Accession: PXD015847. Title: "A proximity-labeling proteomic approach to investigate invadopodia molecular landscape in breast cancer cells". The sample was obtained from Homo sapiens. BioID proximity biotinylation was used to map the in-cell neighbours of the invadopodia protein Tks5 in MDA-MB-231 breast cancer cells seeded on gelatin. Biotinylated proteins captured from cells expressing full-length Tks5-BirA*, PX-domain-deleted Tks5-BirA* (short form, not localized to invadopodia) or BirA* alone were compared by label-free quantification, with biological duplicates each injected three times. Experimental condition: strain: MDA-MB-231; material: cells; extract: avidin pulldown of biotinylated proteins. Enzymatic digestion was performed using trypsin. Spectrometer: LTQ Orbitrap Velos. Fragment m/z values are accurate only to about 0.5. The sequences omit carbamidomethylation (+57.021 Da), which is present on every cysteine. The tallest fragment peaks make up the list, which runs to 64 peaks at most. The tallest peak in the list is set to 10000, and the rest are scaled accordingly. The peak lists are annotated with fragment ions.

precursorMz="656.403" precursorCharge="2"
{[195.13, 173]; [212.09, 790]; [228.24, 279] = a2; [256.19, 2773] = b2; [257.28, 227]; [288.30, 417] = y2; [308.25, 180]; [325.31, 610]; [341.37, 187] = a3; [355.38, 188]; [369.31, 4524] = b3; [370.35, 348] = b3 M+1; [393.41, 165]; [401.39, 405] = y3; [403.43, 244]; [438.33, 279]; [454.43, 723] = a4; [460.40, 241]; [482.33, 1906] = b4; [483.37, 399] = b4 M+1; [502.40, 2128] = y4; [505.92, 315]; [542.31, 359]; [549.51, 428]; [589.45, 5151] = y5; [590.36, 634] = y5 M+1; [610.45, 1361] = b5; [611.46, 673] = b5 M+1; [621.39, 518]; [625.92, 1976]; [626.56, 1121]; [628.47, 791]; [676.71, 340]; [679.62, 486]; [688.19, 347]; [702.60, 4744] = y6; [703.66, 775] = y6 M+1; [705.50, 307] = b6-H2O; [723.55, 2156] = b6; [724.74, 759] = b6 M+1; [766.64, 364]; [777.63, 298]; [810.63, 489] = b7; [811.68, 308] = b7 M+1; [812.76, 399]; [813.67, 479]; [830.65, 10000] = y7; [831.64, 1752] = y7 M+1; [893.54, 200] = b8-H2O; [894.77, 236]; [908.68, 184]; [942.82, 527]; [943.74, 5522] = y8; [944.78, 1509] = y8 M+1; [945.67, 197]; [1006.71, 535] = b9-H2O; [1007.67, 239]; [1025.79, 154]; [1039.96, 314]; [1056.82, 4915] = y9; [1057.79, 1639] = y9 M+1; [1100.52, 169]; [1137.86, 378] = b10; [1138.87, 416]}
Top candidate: [+26.0157]-TQLIQLSTLLR
Estimated confidence: probable, 85%
Other contenders: none found
Bond coverage: 9 of 10
Protein match: TBC1 domain family member 15 (TBC1D15, Q8TC07)
Position in protein: 497-507
Order taken from the database: T1-Q2